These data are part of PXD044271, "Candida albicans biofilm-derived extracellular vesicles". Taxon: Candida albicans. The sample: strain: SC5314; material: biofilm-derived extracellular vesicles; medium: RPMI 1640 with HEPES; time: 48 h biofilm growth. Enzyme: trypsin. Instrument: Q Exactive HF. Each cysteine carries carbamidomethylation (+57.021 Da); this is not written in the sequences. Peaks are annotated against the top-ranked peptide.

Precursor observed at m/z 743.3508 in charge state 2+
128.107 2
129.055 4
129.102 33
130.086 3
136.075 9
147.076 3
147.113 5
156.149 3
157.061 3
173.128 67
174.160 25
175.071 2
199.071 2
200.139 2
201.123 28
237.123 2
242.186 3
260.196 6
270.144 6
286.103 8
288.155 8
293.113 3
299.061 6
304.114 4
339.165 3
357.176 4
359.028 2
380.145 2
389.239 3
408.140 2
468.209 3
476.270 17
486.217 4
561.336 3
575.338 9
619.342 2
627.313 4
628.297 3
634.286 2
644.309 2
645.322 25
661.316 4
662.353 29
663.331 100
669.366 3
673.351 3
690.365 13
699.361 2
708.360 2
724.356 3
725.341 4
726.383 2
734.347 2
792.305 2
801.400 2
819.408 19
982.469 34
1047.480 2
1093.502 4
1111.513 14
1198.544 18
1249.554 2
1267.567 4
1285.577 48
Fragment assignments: [(147.113, "y1"), (260.196, "y2"), (389.239, "y3"), (476.270, "y4"), (575.338, "y5"), (690.365, "y6"), (819.408, "y7"), (982.469, "y8"), (1111.513, "y9"), (1198.544, "y10"), (1285.577, "y11"), (201.123, "b2"), (288.155, "b3"), (129.102, "y1-H2O"), (130.086, "y1-NH3"), (242.186, "y2-H2O"), (801.400, "y7-H2O"), (1093.502, "y9-H2O"), (1267.567, "y11-H2O"), (634.286, "y11-H2O 2+"), (270.144, "b3-H2O"), (357.176, "b4-H2O"), (486.217, "b5-H2O"), (173.128, "a2"), (734.347, "precursor-H2O 2+"), (147.076, "internal SS-CO"), (157.061, "internal SS-H2O"), (175.071, "internal SS"), (286.103, "internal SSE-H2O"), (293.113, "internal EY"), (304.114, "internal SSE"), (380.145, "internal SEY"), (408.140, "internal YED"), (136.075, "immonium Y")]
Candidate: SLSSEYEDVSELK - confident
Chemical formula: C63H100N14O27
Calculated mass: 1484.6882 Da
Error: -0.8 ppm
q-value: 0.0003
Protein's organism: Candida albicans